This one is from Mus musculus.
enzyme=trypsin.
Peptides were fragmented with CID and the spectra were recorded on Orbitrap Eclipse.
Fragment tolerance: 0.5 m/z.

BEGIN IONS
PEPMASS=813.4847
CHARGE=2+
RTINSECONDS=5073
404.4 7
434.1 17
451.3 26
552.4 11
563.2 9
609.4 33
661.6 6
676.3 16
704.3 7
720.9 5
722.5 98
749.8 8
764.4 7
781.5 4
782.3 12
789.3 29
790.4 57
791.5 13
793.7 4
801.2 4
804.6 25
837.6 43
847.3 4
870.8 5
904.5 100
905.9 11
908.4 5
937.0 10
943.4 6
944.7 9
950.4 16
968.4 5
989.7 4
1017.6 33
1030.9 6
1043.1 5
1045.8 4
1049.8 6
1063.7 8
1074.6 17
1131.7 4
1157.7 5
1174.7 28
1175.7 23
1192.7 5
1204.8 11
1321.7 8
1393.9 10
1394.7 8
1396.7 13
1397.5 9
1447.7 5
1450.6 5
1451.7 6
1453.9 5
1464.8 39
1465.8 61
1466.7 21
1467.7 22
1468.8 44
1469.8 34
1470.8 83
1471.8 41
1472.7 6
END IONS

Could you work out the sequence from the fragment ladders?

Converting the precursor at m/z 813.4847 (2+) to neutral mass gives 1624.955 Da.

From a start of water plus a proton (19.018), the y ions read from the C-terminal end:
y1 451.3: +432.3 = K(+304.21)
y2 552.4: +101.1 = T
y3 609.4: +57.0 = G
y4 722.5: +113.1 = L/I
y5 837.6: +115.1 = D
y6 950.4: +112.8 = L/I
y7 1063.7: +113.3 = L/I
y8 1192.7: +129.0 = a mass that would fit E
From the end of the y ladder to the whole peptide (MH+): 433.3 = E with the terminal +304.21

b series, N-terminal end first, starting from the mass of a proton (1.007):
b1 434.1: +433.1 = E with the terminal +304.21
b2 563.2: +129.1 = a mass that would fit E
b3 676.3: +113.1 = L/I
b4 789.3: +113.0 = L/I
b5 904.5: +115.2 = D
b6 1017.6: +113.1 = L/I
b7 1074.6: +57.0 = G
From the final b ion to the whole peptide (MH+ minus water): 533.4 = a mass that would fit K(+304.21) + T

These steps get as far as [+304.2071]-E<gap 129.1>LLDLGTK[+304.2071], leaving the gaps open. L is written for L/I.

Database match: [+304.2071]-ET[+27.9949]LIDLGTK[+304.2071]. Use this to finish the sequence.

129.1: T[+27.9949], 129.043 by calculation
Its calculated mass is 1624.953 Da, and the precursor gives 1624.955.

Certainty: 90%
Peak identities: 434.1 [b1], 451.3 [y1], 552.4 [y2], 563.2 [b2], 609.4 [y3], 676.3 [b3], 722.5 [y4], 789.3 [b4], 804.6 [prec-H2O(2+)], 837.6 [y5], 904.5 [b5], 950.4 [y6], 989.7 [a6], 1017.6 [b6], 1045.8 [y7-H2O], 1063.7 [y7], 1074.6 [b7], 1157.7 [b8-H2O], 1174.7 [y8-H2O], 1192.7 [y8]